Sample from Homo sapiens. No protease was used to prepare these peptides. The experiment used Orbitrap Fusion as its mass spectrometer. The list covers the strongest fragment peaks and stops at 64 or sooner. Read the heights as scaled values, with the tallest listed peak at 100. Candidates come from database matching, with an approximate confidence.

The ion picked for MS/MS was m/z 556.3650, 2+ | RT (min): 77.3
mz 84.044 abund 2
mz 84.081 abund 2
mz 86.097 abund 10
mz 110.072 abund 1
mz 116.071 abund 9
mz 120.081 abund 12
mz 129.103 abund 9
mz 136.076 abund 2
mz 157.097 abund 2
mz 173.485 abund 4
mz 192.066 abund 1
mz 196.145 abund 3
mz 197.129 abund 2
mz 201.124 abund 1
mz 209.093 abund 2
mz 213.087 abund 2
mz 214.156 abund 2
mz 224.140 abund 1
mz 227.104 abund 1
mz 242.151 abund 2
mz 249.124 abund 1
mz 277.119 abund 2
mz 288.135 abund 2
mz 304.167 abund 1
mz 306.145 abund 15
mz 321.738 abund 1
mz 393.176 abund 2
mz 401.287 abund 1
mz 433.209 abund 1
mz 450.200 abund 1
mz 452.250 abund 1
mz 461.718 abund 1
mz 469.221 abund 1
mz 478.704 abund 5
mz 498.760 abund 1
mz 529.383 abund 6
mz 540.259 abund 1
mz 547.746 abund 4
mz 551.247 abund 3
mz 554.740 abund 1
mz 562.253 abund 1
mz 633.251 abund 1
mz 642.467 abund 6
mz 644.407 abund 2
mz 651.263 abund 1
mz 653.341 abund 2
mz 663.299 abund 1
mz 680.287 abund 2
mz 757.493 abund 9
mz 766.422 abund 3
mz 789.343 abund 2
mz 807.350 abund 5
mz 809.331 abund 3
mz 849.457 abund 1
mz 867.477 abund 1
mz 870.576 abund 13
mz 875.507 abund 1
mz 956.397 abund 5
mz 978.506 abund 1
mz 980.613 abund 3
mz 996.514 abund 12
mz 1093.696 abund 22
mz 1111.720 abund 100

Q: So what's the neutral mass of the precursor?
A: It comes to 1110.715 Da, via (m/z − 1.00728) × 2.

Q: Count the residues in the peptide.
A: It has 9 residues.

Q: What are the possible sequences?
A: QLLDIKIRL
Estimated probability: 99%

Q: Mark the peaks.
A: 84.044 imm Q-NH3, 84.081 imm K-NH3, 86.097 imm L/I, 214.156 a2, 224.140 b2-H2O, 242.151 b2, 321.738 y5^2+, 401.287 y3, 452.250 b4-H2O, 529.383 y4, 642.467 y5, 757.493 y6, 870.576 y7, 1111.720 precursor

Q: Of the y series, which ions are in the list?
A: y3, y4, y5, y6 and y7.

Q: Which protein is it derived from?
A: Keratin, type I cytoskeletal 10 (KRT10, P13645), residues 434 to 442.

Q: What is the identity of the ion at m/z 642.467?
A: The signal at m/z 642.467 is annotated y5: the last 5 residues (IKIRL), charge 1+.